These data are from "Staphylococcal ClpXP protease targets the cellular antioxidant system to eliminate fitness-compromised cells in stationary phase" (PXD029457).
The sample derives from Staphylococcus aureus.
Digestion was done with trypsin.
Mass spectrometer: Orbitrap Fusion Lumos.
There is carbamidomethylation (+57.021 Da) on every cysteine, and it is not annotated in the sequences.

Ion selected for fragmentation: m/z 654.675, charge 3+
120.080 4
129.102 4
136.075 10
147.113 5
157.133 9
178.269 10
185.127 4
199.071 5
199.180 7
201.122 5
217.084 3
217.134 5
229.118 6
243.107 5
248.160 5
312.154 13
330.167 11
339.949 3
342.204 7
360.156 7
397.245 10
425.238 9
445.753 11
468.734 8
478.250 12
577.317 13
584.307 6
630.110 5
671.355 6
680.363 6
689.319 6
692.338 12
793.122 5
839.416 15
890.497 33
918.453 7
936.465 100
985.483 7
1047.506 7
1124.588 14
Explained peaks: 147.113 (y(1) +K); 248.160 (y(2) +T); 478.250 (y(4) +TE); 577.317 (y(5) +V); 692.338 (y(6) +D); 839.416 (y(7) +F); 936.465 (y(8) +P); 468.734 (y(8)++); 217.084 (b(2) +ES); 330.167 (b(3) +L); 671.355 (b(6) +ILD); 129.102 (y(1)-H2O); 918.453 (y(8)-H2O); 1047.506 (y(9)-NH3); 199.071 (b(2)-H2O); 312.154 (b(3)-H2O); 425.238 (b(4)-H2O); 201.122 (int SL); 229.118 (int LD); 243.107 (int NQ); 342.204 (int ILD); 360.156 (int PFD); 120.080 (imm. F)
Putative peptide: ESLILDLNQPFDVTETK
Probability: 99%
Also possible: none
Molecular formula: C87H140N20O31
Calculated monoisotopic mass: 1960.9993 Da
Explained intensity: 64%
Bonds covered: 10 of 16
Neutral mass: 1961.003 Da
Termini: one end was not made by the enzyme